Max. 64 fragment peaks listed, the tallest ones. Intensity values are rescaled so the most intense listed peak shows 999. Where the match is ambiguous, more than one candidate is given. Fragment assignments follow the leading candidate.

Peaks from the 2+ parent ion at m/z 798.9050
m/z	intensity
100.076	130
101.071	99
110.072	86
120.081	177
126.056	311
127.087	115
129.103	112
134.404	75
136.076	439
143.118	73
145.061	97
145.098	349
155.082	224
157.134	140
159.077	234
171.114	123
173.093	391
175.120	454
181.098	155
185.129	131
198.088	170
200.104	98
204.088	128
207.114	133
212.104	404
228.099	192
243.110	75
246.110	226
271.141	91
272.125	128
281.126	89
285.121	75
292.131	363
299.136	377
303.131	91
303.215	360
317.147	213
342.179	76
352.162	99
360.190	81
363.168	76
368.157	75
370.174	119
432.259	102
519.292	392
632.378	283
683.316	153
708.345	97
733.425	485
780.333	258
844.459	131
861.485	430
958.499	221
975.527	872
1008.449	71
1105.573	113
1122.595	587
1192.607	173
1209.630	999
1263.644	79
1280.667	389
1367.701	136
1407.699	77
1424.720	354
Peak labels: 175.120 y1; 303.215 y2; 432.259 y3; 519.292 y4; 632.378 y5; 733.425 y6; 861.485 y7; 975.527 y8; 1122.595 y9; 1209.630 y10; 1280.667 y11; 1367.701 y12; 1424.720 y13; 173.093 b2; 317.147 b4; 844.459 y7-NH3; 958.499 y8-NH3; 1105.573 y9-NH3; 1192.607 y10-NH3; 1263.644 y11-NH3; 1407.699 y13-NH3; 155.082 b2-H2O; 212.104 b3-H2O; 299.136 b4-H2O; 370.174 b5-H2O; 145.098 a2; 145.061 internal-GS; 159.077 internal-TG; 228.099 internal-TGS-H2O; 243.110 internal-NQ; 246.110 internal-TGS; 303.131 internal-GSAS; 101.071 immonium Q; 120.081 immonium F
Top hit: ATGSASFNQTLSEKR 0.99
Modified residues: none | Molecular formula: C66H109N21O25 | Theoretical neutral mass: 1595.7903 Da | Mass error: +3.2 ppm | Cleavages seen: 13 of 14 | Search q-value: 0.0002 | Observed mass: 1595.795 Da

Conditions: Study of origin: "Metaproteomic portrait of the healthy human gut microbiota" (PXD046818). Experimental condition: organism: human gut metagenome; material: feces; clinical group: healthy. Cleaved with trypsin. The instrument was orbitrap, and the fragmentation method was HCD.